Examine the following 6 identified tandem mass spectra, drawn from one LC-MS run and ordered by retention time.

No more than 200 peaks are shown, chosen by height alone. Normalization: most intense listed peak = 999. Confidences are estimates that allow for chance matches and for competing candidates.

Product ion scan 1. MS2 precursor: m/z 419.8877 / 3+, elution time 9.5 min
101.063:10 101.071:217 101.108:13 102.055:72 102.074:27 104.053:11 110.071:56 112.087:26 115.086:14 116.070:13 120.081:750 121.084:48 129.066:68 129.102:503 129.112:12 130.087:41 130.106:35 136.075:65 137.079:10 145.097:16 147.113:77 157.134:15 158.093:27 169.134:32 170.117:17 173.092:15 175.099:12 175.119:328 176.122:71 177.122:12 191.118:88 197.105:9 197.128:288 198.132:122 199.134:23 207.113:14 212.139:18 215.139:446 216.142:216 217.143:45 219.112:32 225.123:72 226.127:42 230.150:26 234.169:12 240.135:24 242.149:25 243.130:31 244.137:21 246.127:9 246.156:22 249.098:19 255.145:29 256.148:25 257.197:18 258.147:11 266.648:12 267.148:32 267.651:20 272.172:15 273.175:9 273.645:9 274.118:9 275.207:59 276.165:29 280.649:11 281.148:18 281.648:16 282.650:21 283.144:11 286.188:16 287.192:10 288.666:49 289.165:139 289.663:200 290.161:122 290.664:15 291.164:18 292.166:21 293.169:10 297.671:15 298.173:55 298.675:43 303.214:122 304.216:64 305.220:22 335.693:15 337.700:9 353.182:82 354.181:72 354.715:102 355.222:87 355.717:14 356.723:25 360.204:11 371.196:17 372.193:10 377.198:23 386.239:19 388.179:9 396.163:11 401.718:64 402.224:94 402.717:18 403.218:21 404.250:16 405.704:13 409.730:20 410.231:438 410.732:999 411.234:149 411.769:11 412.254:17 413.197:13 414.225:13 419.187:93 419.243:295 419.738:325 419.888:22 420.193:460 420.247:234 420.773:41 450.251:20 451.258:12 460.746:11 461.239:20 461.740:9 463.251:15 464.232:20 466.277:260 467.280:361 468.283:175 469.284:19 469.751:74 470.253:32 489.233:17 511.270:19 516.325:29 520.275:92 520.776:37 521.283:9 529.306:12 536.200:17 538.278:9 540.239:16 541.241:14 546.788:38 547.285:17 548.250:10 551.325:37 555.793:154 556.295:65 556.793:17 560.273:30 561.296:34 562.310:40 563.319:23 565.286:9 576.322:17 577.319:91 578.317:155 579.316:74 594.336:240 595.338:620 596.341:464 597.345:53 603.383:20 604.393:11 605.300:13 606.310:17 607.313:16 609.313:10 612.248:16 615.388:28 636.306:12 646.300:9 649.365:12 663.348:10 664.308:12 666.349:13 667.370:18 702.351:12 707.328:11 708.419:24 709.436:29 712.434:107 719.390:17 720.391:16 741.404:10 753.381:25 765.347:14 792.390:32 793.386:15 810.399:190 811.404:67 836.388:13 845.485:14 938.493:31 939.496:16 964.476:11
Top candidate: FATKGSDFEKK
P(correct): 0.99
Matched peaks:
101.108 Imm-K
102.055 Imm-E
120.081 Imm-F
121.084 Imm-F M+1
129.102 y1-H2O
130.087 y1-NH3
130.106 y1-H2O M+1
147.113 y1
191.118 a2
219.112 b2
244.137 b5-H2O²⁺
257.197 y2-H2O
275.207 y2
276.165 y4²⁺
292.166 a3
377.198 y6²⁺
386.239 y3-H2O
404.250 y3
405.704 y7²⁺
419.888 parent³⁺
460.746 y8-H2O²⁺
461.239 y8-NH3²⁺
461.740 y8-NH3²⁺ M+1
469.751 y8²⁺
470.253 y8²⁺ M+1
511.270 y9-H2O²⁺
520.275 y9²⁺
520.776 y9²⁺ M+1
546.788 y10-H2O²⁺
547.285 y10-H2O²⁺ M+1
551.325 y4
555.793 y10²⁺
556.295 y10²⁺ M+1
556.793 y10²⁺ M+2
666.349 y5
753.381 y6
792.390 y7-H2O
793.386 y7-H2O M+1
810.399 y7
811.404 y7 M+1
836.388 b8-H2O
938.493 y8
939.496 y8 M+1

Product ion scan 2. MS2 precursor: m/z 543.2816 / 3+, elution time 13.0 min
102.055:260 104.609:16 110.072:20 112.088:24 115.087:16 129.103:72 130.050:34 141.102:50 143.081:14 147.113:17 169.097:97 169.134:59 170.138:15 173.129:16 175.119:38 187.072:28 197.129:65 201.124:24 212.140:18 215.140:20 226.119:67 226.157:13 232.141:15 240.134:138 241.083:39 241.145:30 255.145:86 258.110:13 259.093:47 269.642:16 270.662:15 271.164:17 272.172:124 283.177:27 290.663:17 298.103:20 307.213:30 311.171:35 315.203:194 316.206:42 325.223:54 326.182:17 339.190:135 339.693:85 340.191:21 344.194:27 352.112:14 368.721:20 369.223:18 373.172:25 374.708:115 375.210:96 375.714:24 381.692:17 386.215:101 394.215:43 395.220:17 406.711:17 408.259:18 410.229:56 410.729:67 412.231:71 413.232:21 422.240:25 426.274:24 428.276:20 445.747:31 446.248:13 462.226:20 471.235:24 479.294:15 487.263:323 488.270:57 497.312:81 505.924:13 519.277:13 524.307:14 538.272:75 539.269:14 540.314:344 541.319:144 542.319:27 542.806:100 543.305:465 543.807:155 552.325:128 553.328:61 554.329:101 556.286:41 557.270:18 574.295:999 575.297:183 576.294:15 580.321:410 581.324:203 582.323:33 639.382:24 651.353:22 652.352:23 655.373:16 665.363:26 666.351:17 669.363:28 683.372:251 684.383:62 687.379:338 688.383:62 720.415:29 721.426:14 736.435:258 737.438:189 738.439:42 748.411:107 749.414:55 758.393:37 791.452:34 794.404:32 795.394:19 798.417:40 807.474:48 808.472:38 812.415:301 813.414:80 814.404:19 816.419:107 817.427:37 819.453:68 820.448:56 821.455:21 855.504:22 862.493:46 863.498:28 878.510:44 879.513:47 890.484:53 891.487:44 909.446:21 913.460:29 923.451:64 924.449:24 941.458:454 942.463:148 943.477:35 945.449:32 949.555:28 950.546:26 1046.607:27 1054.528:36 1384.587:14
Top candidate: KPVTAGEEELSTNPR
P(correct): 0.99
Matched peaks:
102.055 Imm-E
112.088 Imm-R-NH3
169.134 int PV-CO
170.138 int PV-CO M+1
173.129 int VT-CO
175.119 y1
187.072 int GE
197.129 int PV
201.124 int VT
226.157 b2
241.083 int EE-H2O
255.145 y2-NH3
258.110 int AGE
259.093 int EE
272.172 y2
307.213 b3-H2O
325.223 b3
344.194 y6²⁺
386.215 y3
406.711 b8²⁺
408.259 b4-H2O
426.274 b4
462.226 b9-H2O²⁺
471.235 b9²⁺
479.294 b5-H2O
487.263 y4
488.270 y4 M+1
497.312 b5
554.329 b6
556.286 y5-H2O
557.270 y5-NH3
574.295 y5
575.297 y5 M+1
655.373 a7
665.363 b7-H2O
666.351 b7-NH3
669.363 y6-H2O
683.372 b7
687.379 y6
688.383 y6 M+1
794.404 b8-H2O
795.394 b8-NH3
798.417 y7-H2O
812.415 b8
813.414 b8 M+1
816.419 y7
817.427 y7 M+1
913.460 a9
923.451 b9-H2O
924.449 b9-H2O M+1
941.458 b9
942.463 b9 M+1
Likely interfering peptide: RAPSPAPAAAPVPQPAK (3+), giving y1 147.113, y3 315.203, b4 412.231, y5 540.314, b6 580.321, y6 639.382, y7 736.435, b8 748.411, y8 807.474, b9 819.453, y9 878.510, b10 890.484, y11 1046.607

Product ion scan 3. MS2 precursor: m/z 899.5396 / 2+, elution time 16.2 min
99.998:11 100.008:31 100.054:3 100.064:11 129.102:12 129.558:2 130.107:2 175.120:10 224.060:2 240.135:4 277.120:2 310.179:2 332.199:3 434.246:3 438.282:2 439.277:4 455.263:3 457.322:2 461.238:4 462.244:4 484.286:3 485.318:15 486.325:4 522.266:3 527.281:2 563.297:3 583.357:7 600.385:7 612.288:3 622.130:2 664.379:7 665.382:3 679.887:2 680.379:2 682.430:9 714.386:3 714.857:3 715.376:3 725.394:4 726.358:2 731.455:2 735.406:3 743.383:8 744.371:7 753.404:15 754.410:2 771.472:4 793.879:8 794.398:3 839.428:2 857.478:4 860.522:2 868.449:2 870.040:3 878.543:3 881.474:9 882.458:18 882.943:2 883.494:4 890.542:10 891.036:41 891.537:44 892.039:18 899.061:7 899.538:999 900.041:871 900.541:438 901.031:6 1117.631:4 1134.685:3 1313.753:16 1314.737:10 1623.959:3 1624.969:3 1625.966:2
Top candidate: LKSRPVPVKEAAALYR
P(correct): 0.90
Matched peaks:
175.120 y1
434.246 y3-NH3
439.277 b8²⁺
457.322 a4
485.318 b4
486.325 b4 M+1
664.379 y6
665.382 y6 M+1
860.522 b8-NH3
890.542 parent-H2O²⁺
891.036 parent-NH3²⁺
891.537 parent-NH3²⁺ M+1
892.039 parent-NH3²⁺ M+2
899.538 parent²⁺
900.041 parent²⁺ M+1
900.541 parent²⁺ M+2
1117.631 y10
1134.685 b10
1313.753 y12
1623.959 b15
1624.969 b15 M+1
1625.966 b15 M+2

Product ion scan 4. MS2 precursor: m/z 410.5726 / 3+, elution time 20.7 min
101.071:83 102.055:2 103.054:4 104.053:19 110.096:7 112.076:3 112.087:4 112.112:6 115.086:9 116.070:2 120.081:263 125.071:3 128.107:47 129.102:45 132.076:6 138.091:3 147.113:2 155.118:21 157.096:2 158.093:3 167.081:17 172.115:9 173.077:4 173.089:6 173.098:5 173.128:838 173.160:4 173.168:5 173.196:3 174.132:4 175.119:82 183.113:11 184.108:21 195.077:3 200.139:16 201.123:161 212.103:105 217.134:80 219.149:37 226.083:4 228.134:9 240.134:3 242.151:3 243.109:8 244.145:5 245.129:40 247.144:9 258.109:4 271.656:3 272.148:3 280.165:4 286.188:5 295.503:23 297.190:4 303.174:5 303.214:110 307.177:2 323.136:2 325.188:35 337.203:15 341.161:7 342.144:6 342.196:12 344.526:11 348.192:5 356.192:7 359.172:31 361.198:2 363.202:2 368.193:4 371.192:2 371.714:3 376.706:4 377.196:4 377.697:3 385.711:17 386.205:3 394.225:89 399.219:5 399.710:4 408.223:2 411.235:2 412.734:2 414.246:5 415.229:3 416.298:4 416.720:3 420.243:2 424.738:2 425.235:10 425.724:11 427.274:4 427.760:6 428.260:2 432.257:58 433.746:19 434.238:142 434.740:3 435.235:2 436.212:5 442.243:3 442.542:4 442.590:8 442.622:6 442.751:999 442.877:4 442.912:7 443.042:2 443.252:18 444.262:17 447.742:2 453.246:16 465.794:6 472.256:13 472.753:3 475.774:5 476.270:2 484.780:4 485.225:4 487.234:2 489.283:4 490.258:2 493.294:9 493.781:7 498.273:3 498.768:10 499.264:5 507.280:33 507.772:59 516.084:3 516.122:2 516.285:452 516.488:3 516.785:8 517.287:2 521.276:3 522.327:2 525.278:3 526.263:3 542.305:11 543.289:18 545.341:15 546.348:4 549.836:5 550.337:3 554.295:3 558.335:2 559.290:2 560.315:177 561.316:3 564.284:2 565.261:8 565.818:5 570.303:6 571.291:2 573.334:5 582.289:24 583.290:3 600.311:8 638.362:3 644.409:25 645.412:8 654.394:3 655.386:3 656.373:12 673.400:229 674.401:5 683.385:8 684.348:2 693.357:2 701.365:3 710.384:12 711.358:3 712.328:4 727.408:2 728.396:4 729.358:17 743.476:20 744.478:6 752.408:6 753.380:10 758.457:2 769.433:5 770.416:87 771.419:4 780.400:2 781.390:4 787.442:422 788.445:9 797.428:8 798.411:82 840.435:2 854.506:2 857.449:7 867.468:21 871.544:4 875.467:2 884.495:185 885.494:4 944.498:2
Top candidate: MLNQVVELKR
P(correct): 0.90
Matched peaks:
101.071 Imm-Q
102.055 Imm-E
104.053 Imm-M
112.087 Imm-R-NH3
158.093 y1-NH3
175.119 y1
200.139 y3-NH3²⁺
217.134 a2
245.129 b2
286.188 y2-NH3
303.214 y2
341.161 b3-H2O
359.172 b3
416.298 y3
427.760 y7-NH3²⁺
428.260 y7-NH3²⁺ M+1
484.780 y8-NH3²⁺
487.234 b4
493.294 y8²⁺
545.341 y4
546.348 y4 M+1
549.836 y9²⁺
550.337 y9²⁺ M+1
644.409 y5
645.412 y5 M+1
743.476 y6
744.478 y6 M+1
854.506 y7-NH3
Likely interfering peptide: TVFPNLQEKR (3+), giving b2 201.123, b3 348.192, y3 432.257, b5 559.290, y4 560.315, y5 673.400, y6 787.442, y7 884.495

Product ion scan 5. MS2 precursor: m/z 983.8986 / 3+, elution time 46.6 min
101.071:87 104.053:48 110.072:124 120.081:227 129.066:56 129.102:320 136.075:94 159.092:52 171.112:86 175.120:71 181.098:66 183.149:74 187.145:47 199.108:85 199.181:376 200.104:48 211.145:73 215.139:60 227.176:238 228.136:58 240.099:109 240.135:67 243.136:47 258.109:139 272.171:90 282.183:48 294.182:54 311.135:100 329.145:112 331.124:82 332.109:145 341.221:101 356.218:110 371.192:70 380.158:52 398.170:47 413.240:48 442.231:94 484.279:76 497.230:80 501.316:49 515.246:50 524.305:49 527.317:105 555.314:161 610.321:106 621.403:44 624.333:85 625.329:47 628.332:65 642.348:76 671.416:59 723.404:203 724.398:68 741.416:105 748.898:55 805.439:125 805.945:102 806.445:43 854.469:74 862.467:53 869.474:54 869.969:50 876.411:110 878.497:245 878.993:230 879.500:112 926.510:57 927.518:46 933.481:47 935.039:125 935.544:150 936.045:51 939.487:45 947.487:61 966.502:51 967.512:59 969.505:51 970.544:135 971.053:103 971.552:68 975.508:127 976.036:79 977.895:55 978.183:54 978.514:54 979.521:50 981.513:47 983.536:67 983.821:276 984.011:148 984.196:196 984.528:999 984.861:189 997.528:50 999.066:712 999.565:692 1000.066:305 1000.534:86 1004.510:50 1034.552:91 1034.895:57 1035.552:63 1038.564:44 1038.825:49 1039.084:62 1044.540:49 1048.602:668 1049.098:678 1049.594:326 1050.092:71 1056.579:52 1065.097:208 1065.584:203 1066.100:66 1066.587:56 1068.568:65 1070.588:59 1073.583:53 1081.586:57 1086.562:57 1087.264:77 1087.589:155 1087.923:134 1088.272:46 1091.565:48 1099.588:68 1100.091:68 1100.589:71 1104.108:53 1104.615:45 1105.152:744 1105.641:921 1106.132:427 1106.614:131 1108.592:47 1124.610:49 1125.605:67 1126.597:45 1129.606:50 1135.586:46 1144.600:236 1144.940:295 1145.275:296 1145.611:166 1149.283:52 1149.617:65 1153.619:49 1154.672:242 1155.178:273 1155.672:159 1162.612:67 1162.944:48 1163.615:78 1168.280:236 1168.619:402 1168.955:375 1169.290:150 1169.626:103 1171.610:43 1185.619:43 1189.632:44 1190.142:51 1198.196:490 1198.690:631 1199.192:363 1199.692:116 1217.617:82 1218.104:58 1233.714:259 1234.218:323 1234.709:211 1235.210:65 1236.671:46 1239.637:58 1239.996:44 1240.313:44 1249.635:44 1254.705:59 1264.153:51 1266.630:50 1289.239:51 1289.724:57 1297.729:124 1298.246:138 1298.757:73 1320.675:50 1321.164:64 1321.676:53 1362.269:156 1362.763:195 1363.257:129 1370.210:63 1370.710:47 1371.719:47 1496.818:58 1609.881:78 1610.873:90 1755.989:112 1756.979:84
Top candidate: LIEQASVIVGALPYLQAYRDKTFLIK
P(correct): 0.90
Matched peaks:
101.071 Imm-Q
120.081 Imm-F
129.066 int GA
129.102 y1-H2O
136.075 Imm-Y
183.149 int LP-CO
187.145 y3²⁺
199.181 a2
200.104 int QA
211.145 int LP
215.139 int IE-CO
227.176 b2
228.136 int VGA
240.099 int EQ-H2O
243.136 int IE
258.109 int EQ
282.183 int ALP
311.135 int EQA-H2O
329.145 int EQA
341.221 int IVGA
356.218 b3
371.192 int IEQ
442.231 int IEQA
484.279 b4
527.317 a5
555.314 b5
621.403 y5
624.333 b6-H2O
642.348 b6
723.404 b7-H2O
724.398 b7-NH3
741.416 b7
878.497 y14²⁺
878.993 y14²⁺ M+1
879.500 y14²⁺ M+2
935.039 y15²⁺
935.544 y15²⁺ M+1
936.045 y15²⁺ M+2
977.895 parent-H2O³⁺
999.066 y17²⁺
999.565 y17²⁺ M+1
1000.066 y17²⁺ M+2
1048.602 y18²⁺
1049.098 y18²⁺ M+1
1049.594 y18²⁺ M+2
1050.092 y18²⁺ M+3
1105.152 y19²⁺
1154.672 y20²⁺
1155.178 y20²⁺ M+1
1155.672 y20²⁺ M+2
1198.196 y21²⁺
1198.690 y21²⁺ M+1
1199.192 y21²⁺ M+2
1199.692 y21²⁺ M+3
1233.714 y22²⁺
1234.218 y22²⁺ M+1
1234.709 y22²⁺ M+2
1235.210 y22²⁺ M+3
1289.239 y23-NH3²⁺
1297.729 y23²⁺
1362.269 y24²⁺
1362.763 y24²⁺ M+1
1363.257 y24²⁺ M+2
1755.989 y14
1756.979 y14 M+1

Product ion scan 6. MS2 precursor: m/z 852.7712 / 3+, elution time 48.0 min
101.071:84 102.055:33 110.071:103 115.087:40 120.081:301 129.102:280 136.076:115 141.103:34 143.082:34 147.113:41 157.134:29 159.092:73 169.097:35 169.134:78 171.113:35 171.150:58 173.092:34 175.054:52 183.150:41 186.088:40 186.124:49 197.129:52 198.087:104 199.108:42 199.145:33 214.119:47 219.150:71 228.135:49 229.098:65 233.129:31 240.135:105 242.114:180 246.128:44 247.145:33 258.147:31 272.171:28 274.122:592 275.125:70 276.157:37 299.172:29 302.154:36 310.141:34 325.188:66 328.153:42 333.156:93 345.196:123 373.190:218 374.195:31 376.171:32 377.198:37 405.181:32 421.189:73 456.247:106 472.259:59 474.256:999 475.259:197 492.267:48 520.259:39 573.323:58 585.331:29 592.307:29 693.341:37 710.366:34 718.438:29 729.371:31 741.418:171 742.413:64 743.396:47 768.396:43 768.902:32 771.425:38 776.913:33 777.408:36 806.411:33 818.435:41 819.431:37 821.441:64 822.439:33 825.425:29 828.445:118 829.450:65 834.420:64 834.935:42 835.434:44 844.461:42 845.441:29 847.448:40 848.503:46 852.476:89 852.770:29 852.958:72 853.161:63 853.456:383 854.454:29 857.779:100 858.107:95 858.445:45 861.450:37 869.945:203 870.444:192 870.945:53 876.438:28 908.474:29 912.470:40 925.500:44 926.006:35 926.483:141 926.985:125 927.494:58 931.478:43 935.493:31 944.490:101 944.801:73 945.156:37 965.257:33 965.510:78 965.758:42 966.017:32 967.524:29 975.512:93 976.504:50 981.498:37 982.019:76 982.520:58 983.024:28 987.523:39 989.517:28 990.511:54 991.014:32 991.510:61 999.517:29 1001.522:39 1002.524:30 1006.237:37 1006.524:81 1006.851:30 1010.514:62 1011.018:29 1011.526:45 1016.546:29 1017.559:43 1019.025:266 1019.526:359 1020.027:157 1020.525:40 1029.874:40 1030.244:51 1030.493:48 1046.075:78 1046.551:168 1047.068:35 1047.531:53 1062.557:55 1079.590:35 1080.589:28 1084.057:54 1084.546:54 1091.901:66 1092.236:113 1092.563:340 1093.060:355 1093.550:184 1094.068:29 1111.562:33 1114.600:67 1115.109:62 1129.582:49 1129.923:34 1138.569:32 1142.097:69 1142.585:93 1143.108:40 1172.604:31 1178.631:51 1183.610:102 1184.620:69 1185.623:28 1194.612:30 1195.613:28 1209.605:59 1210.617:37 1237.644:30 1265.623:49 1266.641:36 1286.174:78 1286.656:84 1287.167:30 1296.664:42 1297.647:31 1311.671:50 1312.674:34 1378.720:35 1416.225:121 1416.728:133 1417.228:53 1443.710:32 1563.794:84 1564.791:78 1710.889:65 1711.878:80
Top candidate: ACVVFGQIADQLQHAFSPAVPTEK
P(correct): 0.99
Matched peaks:
101.071 Imm-Q
102.055 Imm-E
110.071 Imm-H
120.081 Imm-F
129.102 y1-H2O
141.103 int PA-CO
147.113 y1
169.097 int PA
169.134 int VP-CO
171.113 int AV
171.150 int VV-CO
175.054 b2
186.088 int GQ
197.129 int VP
199.108 int PT
199.145 int VV
219.150 int VF-CO
246.128 a3
247.145 int VF
258.147 y2-H2O
274.122 b3
275.125 b3 M+1
276.157 y2
299.172 int GQI
302.154 int CVV
310.141 int PTE-H2O
328.153 int PTE
333.156 int FGQ
345.196 a4
373.190 b4
374.195 b4 M+1
377.198 y3
456.247 y4-H2O
474.256 y4
475.259 y4 M+1
492.267 a5
520.259 b5
573.323 y5
592.307 y11²⁺
741.418 y7
768.396 y14-NH3²⁺
768.902 y14-NH3²⁺ M+1
776.913 y14²⁺
777.408 y14²⁺ M+1
818.435 b8
825.425 y15-H2O²⁺
828.445 y8
829.450 y8 M+1
834.420 y15²⁺
852.770 parent³⁺
869.945 y16²⁺
870.444 y16²⁺ M+1
870.945 y16²⁺ M+2
926.483 y17²⁺
926.985 y17²⁺ M+1
927.494 y17²⁺ M+2
975.512 y9
981.498 y18-H2O²⁺
990.511 y18²⁺
991.014 y18²⁺ M+1
991.510 y18²⁺ M+2
1010.514 y19-NH3²⁺
1011.018 y19-NH3²⁺ M+1
1011.526 y19-NH3²⁺ M+2
1019.025 y19²⁺
1019.526 y19²⁺ M+1
1020.027 y19²⁺ M+2
1020.525 y19²⁺ M+3
1046.551 y10
1084.057 y20-NH3²⁺
1092.563 y20²⁺
1093.060 y20²⁺ M+1
1142.097 y21²⁺
1183.610 y11
1184.620 y11 M+1
1185.623 y11 M+2
1311.671 y12
1312.674 y12 M+1
1563.794 b15-H2O
1564.791 b15-H2O M+1

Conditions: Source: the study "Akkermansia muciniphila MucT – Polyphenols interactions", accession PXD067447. The sample analysed here came from Akkermansia muciniphila ATCC BAA-835. Sample conditions: strain: MucT (ATCC BAA-835); material: cells; medium: basal medium; treatment: vehicle control; time: 21 h. Proteins were subjected to digestion with trypsin. Instrument: Orbitrap Exploris 480 (fragmentation by HCD).